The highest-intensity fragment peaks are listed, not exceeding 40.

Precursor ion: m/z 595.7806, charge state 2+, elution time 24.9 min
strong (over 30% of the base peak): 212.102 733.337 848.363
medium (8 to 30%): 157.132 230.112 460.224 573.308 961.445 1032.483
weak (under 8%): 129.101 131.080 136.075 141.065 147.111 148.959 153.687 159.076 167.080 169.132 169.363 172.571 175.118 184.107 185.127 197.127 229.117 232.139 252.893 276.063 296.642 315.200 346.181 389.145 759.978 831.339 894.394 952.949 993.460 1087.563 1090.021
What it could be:
1. GTAIDC[Carbamidomethyl]LNNGR - very high, 99%
Calculated monoisotopic mass: 1189.5510 Da
Mass error: -3.6 ppm
Cleavages seen: 9 of 10
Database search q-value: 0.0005
Source protein: SprB (sprB, A1E5U5)
Protein's organism: Flavobacterium johnsoniae
Observed mass: 1189.547 Da
Peptide ends: one end was not made by the enzyme
Residues whose order the peaks leave open: G1-T2
Assigned peaks:
* 175.118 = y1
* 232.139 = y2
* 346.181 = y3
* 460.224 = y4
* 573.308 = y5
* 733.337 = y6
* 848.363 = y7
* 961.445 = y8
* 1032.483 = y9
* 159.076 = b2
* 230.112 = b3
* 831.339 = y7-NH3
* 141.065 = b2-H2O
* 212.102 = b3-H2O
* 131.080 = a2
* 157.132 = int. AI-CO
* 185.127 = int. AI
* 229.117 = int. ID
* 276.063 = int. DC[Carbamidomethyl]
* 389.145 = int. IDC[Carbamidomethyl]

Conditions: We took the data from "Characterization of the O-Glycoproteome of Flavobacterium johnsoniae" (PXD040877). Species: Flavobacterium johnsoniae UW101. Cells fractionated into membrane, soluble and culture fluid; SDS-PAGE, 12 gel bands excised, in-gel trypsin digestion; label-free LC-MS/MS on Orbitrap Fusion Lumos. Experimental condition: strain: UW101; material: soluble fraction; extract: SDS-PAGE gel bands, trypsin digest. Proteolysis was carried out with trypsin. Recorded on Orbitrap Fusion Lumos.